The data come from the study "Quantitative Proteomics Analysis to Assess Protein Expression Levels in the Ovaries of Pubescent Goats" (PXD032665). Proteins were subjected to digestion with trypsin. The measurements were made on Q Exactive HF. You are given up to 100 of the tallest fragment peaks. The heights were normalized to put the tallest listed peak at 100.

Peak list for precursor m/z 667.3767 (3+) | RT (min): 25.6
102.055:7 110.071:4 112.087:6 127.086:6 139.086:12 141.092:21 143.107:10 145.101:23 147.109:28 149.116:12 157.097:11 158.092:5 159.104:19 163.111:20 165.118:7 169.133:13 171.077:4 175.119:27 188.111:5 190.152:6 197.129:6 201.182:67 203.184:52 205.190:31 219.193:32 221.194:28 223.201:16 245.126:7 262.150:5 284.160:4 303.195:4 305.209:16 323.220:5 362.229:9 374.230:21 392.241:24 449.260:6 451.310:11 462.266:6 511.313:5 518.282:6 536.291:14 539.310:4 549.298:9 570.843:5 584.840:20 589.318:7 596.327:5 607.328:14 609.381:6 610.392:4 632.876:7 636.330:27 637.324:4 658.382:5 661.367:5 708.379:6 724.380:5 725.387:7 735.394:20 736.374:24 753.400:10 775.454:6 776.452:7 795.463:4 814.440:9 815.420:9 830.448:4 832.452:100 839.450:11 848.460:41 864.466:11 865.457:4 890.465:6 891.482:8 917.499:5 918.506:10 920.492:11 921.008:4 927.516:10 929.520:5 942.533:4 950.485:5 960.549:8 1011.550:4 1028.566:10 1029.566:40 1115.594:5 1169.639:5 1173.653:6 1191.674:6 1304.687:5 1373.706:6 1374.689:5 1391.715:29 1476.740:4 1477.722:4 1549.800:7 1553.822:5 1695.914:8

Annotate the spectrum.
102.055 is Imm-E | 112.087 is Imm-R-NH3 | 158.092 is y1-NH3 | 175.119 is y1 | 245.126 is y2-NH3 | 262.150 is y2 | 284.160 is internal PVS | 305.209 is whole tag | 392.241 is b1 | 449.260 is b2 | 462.266 is y4 | 518.282 is b3-H2O | 536.291 is b3 | 549.298 is y5 | 584.840 is b6 2+ | 589.318 is b4-H2O | 607.328 is b4 | 632.876 is y9 2+ | 636.330 is y6 | 661.367 is prec-H2O 3+ | 708.379 is a5 | 735.394 is y7 | 736.374 is b5 | 814.440 is y8-H2O | 815.420 is y8-NH3 | 832.452 is y8

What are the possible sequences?
(+304.21)-SGSAEK(+304.21)PVSSSLSR (prob. 0.99)

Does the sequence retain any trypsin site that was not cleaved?
No missed cleavages.

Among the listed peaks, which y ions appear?
y1, y2, y4, y5, y6, y7, y8 and y9.